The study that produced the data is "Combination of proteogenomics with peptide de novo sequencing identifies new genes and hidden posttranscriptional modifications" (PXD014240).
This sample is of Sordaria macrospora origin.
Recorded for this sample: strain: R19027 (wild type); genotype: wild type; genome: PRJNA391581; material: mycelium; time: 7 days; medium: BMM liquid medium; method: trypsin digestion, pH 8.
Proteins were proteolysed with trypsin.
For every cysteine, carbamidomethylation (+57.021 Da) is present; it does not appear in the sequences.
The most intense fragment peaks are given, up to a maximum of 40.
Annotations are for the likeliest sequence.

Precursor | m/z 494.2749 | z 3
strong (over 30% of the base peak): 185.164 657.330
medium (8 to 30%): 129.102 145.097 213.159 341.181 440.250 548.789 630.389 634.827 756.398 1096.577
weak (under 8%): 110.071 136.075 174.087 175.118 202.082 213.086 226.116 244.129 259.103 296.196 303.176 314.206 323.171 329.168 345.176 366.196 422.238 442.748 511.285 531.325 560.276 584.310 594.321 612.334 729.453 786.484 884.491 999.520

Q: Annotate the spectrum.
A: 175.118 = y_1 +R, 303.176 = y_3 +GA, 560.276 = y_5 +QE, 657.330 = y_6 +P, 329.168 = y_6^2, 756.398 = y_7 +V, 884.491 = y_8 +K, 442.748 = y_8^2, 999.520 = y_9 +D, 1096.577 = y_10 +P, 548.789 = y_10^2, 584.310 = y_11^2 +A, 634.827 = y_12^2 +T, 213.159 = b_2 +VI, 314.206 = b_3 +T, 296.196 = b_3-H2O, 185.164 = a_2, 213.086 = internal-PD, 226.116 = internal-PQ, 244.129 = internal-DK, 341.181 = internal-PDK, 440.250 = internal-PDKV

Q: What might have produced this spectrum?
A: VITAPDKVPQEGAR, 0.99

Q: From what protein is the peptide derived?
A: Multicopper oxidase (SMACR_03042, A0A8S8ZTW7), residues 583 to 596.

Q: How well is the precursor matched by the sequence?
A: Theoretical m/z 494.2755; mass error -1.1 ppm.

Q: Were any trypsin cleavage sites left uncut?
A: Yes, 1: after K7.

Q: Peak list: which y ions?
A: y1, y3, y5, y6, y7, y8, y9, y10, y11 and y12.